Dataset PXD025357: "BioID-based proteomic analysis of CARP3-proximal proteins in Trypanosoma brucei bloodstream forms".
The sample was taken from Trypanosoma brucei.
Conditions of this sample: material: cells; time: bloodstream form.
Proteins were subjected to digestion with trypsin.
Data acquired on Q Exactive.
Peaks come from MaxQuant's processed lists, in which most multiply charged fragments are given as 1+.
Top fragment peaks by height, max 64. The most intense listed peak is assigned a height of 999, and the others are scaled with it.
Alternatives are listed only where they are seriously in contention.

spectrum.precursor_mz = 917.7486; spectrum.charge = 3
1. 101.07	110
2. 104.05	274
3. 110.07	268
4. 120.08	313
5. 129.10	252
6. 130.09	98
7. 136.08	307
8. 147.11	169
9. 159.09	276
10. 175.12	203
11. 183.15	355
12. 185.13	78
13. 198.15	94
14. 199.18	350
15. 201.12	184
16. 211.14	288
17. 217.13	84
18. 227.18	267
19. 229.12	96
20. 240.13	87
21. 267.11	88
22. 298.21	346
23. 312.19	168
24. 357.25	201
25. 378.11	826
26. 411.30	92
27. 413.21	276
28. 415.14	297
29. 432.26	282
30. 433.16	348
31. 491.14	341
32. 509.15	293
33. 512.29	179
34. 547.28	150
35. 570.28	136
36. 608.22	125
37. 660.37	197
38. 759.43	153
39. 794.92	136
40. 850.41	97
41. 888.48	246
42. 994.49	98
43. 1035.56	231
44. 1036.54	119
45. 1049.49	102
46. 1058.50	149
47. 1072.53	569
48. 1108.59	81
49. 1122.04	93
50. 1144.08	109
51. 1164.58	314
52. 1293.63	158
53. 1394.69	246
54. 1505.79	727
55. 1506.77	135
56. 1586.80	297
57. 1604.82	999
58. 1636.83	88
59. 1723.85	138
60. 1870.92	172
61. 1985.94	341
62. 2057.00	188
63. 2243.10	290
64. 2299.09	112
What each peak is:
m/z 147.11: y1 +K
m/z 413.21: y3 +HE
m/z 512.29: y4 +V
m/z 1505.79: y12
m/z 1636.83: y13 +M
m/z 1723.85: y14 +S
m/z 1870.92: y15 +F
m/z 1985.94: y16 +D
m/z 2057.00: y17 +A
m/z 1072.53: y18^2 +S
m/z 2243.10: y19 +V
m/z 1122.04: y19^2
m/z 378.11: b3 +C(+39.99)FS
m/z 509.15: b4 +M
m/z 608.22: b5 +V
m/z 129.10: y1-18
m/z 130.09: y1-17
m/z 491.14: b4-18
m/z 267.11: HE internal
m/z 101.07: Q immonium
m/z 104.05: M immonium
m/z 110.07: H immonium
m/z 120.08: F immonium
m/z 136.08: Y immonium
Proposed peptide: C(+39.99)FSMVSADFSMPYHQQQLVVHEK
ID confidence: 0.70
Neutral mass: 2750.224 Da